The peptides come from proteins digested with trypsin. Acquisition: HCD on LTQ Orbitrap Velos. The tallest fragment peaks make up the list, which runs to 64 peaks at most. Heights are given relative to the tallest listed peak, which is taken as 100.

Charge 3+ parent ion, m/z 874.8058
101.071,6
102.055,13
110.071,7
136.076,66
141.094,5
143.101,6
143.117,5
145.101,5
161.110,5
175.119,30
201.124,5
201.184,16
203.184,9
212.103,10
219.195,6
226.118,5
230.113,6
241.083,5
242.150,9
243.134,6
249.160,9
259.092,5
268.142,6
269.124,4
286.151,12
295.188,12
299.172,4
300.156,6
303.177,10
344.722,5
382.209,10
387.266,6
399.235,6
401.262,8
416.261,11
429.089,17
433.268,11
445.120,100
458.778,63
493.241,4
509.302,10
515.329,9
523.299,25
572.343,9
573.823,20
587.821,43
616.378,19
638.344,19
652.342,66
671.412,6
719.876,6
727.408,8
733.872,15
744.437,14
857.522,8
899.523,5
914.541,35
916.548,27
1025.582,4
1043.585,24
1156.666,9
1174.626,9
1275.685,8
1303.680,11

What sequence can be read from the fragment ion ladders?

The precursor ion (m/z 874.8058, charge 3+) has a neutral mass of 2621.396 Da.

y series (read from the C-terminus; start 19.018, water plus a proton):
y1 175.119: +156.101 = R
y2 303.177: +128.058 = Q
y3 416.261: +113.084 = L/I
y4 515.329: +99.068 = V
y5 616.378: +101.049 = T
y6 744.437: +128.059 = Q
y7 857.522: +113.085 = L/I
y8 914.541: +57.019 = G
y9 1043.585: +129.044 = E
y10 1156.666: +113.081 = L/I
From the last y ion up to MH+: 1465.74 = a gap, not read here

Take a proton (1.007) as the start and read the b series from the N-terminus:
b1 433.268: +432.261 = Q with the terminal +304.21
b(n) 916.548: +483.280 = a gap, not read here
b(n) 1174.626: +258.078 = perhaps E + E
b(n) 1303.680: +129.054 = E

The complement of y 1156.666 lies 163.06 from b 1303.680: Y

Sequence with mass gaps: (+304.21)-Q[483.280 Da][258.078 Da]EYLEGLQTVLQR. L = Leu or Ile.

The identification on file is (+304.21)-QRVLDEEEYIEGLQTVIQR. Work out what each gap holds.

483.280: RVLD, 483.281 by calculation
258.078: EE, 258.085 by calculation
Calculated mass 2621.397 Da; observed 2621.396 Da.

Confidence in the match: near certain, 99%
Peaks accounted for:
Imm-Q: 101.07
Imm-E: 102.06
Imm-Y: 136.08
y1: 175.12
internal TV: 201.12
internal QT-H2O: 212.10
internal QT: 230.11
internal EE-H2O: 241.08
internal LQ: 242.15
internal IE: 243.13
internal EE: 259.09
y2-NH3: 286.15
b2 2+: 295.19
internal GLQ: 299.17
internal IEG: 300.16
y2: 303.18
b3 2+: 344.72
y3-NH3: 399.24
b4 2+: 401.26
y3: 416.26
b1: 433.27
b5 2+: 458.78
y4: 515.33
b6 2+: 523.30
b2-NH3: 572.34
b7 2+: 587.82
y5: 616.38
b8 2+: 652.34
b3-NH3: 671.41
y6-NH3: 727.41
b9 2+: 733.87
y6: 744.44
y7: 857.52
b5-NH3: 899.52
y8: 914.54
b5: 916.55
y9-H2O: 1025.58
y9: 1043.59
y10: 1156.67
b7: 1174.63
a8: 1275.69
b8: 1303.68